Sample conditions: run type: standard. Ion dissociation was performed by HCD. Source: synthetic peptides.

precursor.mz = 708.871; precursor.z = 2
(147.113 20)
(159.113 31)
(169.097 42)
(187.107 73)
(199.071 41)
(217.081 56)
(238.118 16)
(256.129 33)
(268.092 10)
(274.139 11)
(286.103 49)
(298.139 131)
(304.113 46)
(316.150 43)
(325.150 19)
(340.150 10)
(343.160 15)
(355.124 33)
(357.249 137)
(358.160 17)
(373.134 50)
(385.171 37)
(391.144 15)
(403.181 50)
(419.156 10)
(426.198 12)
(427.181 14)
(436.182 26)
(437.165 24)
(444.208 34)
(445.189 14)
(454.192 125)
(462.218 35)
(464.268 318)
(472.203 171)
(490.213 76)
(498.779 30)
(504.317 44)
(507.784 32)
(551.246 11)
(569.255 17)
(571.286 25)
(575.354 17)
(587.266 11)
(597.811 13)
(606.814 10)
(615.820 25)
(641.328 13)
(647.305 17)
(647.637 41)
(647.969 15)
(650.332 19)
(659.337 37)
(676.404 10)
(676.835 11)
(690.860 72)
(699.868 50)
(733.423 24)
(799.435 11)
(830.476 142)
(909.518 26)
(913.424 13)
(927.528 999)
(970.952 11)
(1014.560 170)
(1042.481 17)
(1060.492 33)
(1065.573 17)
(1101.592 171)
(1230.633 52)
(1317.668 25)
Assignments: y1 +K (147.113); y3 +PL (357.249); y4 +F (504.317); y5 +A (575.354); y6 +T (676.404); y7 +G (733.423); y8 +P (830.476); y9 +P (927.528); y9++ (464.268); y10 +S (1014.560); y10++ (507.784); y11 +S (1101.592); y12 +E (1230.633); y12++ (615.820); y13 +S (1317.668); y13++ (659.337); b2 +VS (187.107); b3 +E (316.150); b4 +S (403.181); b5 +S (490.213); b6 +P (587.266); b10 (913.424); b11 +F (1060.492); y9-H2O (909.518); y10-H2O++ (498.779); y12-H2O++ (606.814); y13-H2O++ (650.332); b2-H2O (169.097); b3-H2O (298.139); b4-H2O (385.171); b5-H2O (472.203); b6-H2O (569.255); b11-H2O (1042.481); a2 (159.113); a5 (462.218); p-H2O++ (699.868); int(SE-H2O) (199.071); int(SE) (217.081); int(PGT-H2O) (238.118); int(PGT) (256.129); int(SES-H2O) (286.103); int(SES) (304.113); int(SESS) (391.144); int(PPGTAF) (571.286)
ID: VSESSPPGTAFPLK (prob. 99%)
Measured neutral mass: 1415.727 Da